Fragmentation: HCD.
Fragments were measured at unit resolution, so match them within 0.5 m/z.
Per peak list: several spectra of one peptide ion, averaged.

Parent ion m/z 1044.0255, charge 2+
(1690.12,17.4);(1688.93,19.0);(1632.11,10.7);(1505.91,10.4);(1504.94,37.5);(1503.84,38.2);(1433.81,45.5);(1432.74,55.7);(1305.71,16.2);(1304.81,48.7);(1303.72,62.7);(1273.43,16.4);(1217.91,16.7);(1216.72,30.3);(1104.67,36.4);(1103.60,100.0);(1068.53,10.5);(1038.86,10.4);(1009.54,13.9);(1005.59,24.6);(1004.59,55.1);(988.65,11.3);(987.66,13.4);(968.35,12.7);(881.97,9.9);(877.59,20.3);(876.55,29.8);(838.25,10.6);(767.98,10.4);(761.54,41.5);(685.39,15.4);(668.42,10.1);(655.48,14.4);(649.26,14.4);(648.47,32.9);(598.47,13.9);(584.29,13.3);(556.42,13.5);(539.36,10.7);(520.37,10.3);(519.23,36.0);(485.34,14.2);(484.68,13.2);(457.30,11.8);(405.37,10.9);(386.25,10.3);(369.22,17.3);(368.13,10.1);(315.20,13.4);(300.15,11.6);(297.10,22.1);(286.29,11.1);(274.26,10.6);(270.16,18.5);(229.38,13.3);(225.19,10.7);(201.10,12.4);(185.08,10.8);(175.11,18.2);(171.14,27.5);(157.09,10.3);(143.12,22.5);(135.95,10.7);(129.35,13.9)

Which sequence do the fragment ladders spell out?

The 2+ precursor at m/z 1044.0255 corresponds to a neutral mass of 2086.036 Da.

y series, read from the C-terminus, starting from water plus a proton (19.018):
y1 175.11: +156.09 = R
y2 274.26: +99.15 = V
y3 405.37: +131.11 = M
y4 519.23: +113.86 = N
y5 648.47: +129.24 = E
y6 761.54: +113.07 = L/I
y7 876.55: +115.01 = D
y8 1004.59: +128.04 = K/Q
y9 1103.60: +99.01 = V
y10 1216.72: +113.12 = L/I
y11 1303.72: +87.00 = S
y12 1432.74: +129.02 = E
y13 1503.84: +71.10 = A
y15 1688.93: +185.09 = a gap, perhaps A + N, or G + K/Q
Intact peptide (MH+) less the final y ion: 398.11 = an unresolved gap

Here is the b series, read from the N-terminus and starting from a proton (1.007):
b2 171.14: +170.13 = a gap, perhaps A + V, or G + L/I
b3 270.16: +99.02 = V
b? 584.29: +314.13 = a gap, perhaps K/Q + W
b? 655.48: +71.19 = A

Joining the ladders at b 270.16 and y 1688.93: 128.96 = E

From these steps alone: <gap 170.13>VE<gap 185.09>AESLV(K/Q)DLENMVR. L = Leu or Ile.

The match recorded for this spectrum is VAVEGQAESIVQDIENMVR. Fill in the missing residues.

170.13 Da is VA, whose residues add up to 170.106.
185.09 Da is GQ, whose residues add up to 185.080.
Whole peptide: calculated 2086.036 Da, measured 2086.036.

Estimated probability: 99%
Fragment matches: a_2+ 143.12, y_1-H2O+ 157.09, b_2+ 171.14, y_1+ 175.11, b_3+ 270.16, y_2+ 274.26, y_3+ 405.37, y_4+ 519.23, y_4+ M+1 520.37, a_6+ 556.42, b_6+ 584.29, y_5+ 648.47, b_7+ 655.48, y_6+ 761.54, y_7+ 876.55, y_7+ M+1 877.59, y_8+ 1004.59, y_8+ M+1 1005.59, y_9+ 1103.60, y_9+ M+1 1104.67, y_10+ 1216.72, y_10+ M+1 1217.91, y_11+ 1303.72, y_11+ M+1 1304.81, y_12+ 1432.74, y_12+ M+1 1433.81, y_13+ 1503.84, y_13+ M+1 1504.94, y_15+ 1688.93, y_15+ M+1 1690.12